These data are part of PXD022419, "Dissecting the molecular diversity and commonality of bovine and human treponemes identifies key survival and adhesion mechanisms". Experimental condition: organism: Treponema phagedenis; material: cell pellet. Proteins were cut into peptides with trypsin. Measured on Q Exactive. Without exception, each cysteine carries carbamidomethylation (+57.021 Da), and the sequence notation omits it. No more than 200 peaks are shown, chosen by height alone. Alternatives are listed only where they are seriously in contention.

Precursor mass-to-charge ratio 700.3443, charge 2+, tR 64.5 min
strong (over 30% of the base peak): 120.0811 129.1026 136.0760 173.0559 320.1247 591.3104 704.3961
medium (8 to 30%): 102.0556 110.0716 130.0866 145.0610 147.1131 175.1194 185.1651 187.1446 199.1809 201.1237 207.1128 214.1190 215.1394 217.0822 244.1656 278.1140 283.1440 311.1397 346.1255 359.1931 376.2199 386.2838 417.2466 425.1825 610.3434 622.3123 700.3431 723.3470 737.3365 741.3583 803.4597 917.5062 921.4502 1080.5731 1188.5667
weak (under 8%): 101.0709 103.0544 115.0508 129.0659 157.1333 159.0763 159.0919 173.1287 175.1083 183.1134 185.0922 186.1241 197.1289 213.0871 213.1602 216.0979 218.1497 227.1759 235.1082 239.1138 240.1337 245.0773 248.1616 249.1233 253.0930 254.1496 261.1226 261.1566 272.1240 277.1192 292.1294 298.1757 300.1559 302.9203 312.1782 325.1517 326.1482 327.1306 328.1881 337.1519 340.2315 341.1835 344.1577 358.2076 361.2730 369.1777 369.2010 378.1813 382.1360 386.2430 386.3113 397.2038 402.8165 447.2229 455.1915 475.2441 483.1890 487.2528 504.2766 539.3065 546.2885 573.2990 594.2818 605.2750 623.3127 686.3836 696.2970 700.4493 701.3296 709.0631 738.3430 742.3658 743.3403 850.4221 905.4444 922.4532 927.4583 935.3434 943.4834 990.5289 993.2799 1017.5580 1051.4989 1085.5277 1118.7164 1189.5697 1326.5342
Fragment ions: 147.1131 = y1 | 248.1616 = y2 | 376.2199 = y3 | 504.2766 = y4 | 591.3104 = y5 | 704.3961 = y6 | 803.4597 = y7 | 917.5062 = y8 | 1080.5731 = y9 | 173.0559 = b1 | 320.1247 = b2 | 483.1890 = b3 | 696.2970 = b5 | 129.1026 = y1-H2O | 130.0866 = y1-NH3 | 358.2076 = y3-H2O | 359.1931 = y3-NH3 | 487.2528 = y4-NH3 | 573.2990 = y5-H2O | 686.3836 = y6-H2O | 145.0610 = a1 | 292.1294 = a2 | 455.1915 = a3 | 700.3431 = prec++ | 173.1287 = internal IS-CO | 183.1134 = internal IS-H2O | 185.1651 = internal VI-CO | 186.1241 = internal NV-CO | 201.1237 = internal IS | 213.1602 = internal VI | 214.1190 = internal NV | 216.0979 = internal SQ | 278.1140 = internal YN | 283.1440 = internal FY-CO | 311.1397 = internal FY | 326.1482 = internal SQQ-H2O | 344.1577 = internal SQQ | 425.1825 = internal FYN | 101.0709 = Q immonium | 102.0556 = E immonium | 120.0811 = F immonium | 136.0760 = Y immonium
First choice: [Carbamyl]-EFYNVISQQTK
Conf.: fairly high, 90%
Elemental formula: C62H94N16O21
Calculated mass: 1398.6779 Da
Precursor mass error: -2.8 ppm
Bonds covered: 10 of 10
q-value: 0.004
Protein match: Do family serine endopeptidase (FUT82_02860, A0A0B7GXS8)
Observed mass: 1398.674 Da